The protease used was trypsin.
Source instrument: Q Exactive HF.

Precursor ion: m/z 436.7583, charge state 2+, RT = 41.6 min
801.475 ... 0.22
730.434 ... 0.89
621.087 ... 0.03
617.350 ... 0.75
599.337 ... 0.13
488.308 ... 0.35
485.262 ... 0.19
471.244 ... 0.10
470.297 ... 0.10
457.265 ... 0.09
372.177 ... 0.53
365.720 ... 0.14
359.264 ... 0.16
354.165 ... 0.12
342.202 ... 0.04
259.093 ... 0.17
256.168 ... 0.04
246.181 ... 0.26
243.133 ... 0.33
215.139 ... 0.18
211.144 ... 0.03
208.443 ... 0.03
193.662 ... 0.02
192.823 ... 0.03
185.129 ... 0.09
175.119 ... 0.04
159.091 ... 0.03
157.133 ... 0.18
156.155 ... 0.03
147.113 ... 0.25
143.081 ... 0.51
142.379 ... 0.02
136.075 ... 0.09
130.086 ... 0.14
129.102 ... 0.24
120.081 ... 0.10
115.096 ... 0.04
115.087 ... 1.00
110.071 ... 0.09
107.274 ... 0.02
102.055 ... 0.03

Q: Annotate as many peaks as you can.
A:
| m/z | ion |
|---|---|
| 147.113 | y1 +K |
| 246.181 | y2 +V |
| 359.264 | y3 +L |
| 488.308 | y4 +E |
| 617.350 | y5 +E |
| 730.434 | y6 +L |
| 365.720 | y6 2+ |
| 801.475 | y7 +A |
| 143.081 | b2 +AA |
| 256.168 | b3 +L |
| 129.102 | y1-H2O |
| 130.086 | y1-NH3 |
| 470.297 | y4-H2O |
| 599.337 | y5-H2O |
| 115.087 | a2 |
| 157.133 | AL-CO internal |
| 185.129 | AL internal |
| 215.139 | LE-CO internal |
| 243.133 | LE internal |
| 259.093 | EE internal |
| 342.202 | ELV internal |
| 354.165 | LEE-H2O internal |
| 372.177 | LEE internal |
| 471.244 | EELV internal |
| 485.262 | LEEL internal |
| 102.055 | Imm-E |

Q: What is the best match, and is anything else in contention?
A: AALEELVK
How sure: secure, 99%

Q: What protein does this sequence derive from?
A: Histidine--tRNA ligase, cytoplasmic (HARS1, P12081), residues 5 to 12.

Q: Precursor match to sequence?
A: The computed m/z is 436.7580; the error is therefore +0.6 ppm.

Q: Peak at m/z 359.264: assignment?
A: Peak m/z 359.264 -> y3: the last 3 residues (LVK), charge 1+.

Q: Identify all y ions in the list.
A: y1, y2, y3, y4, y5, y6 and y7.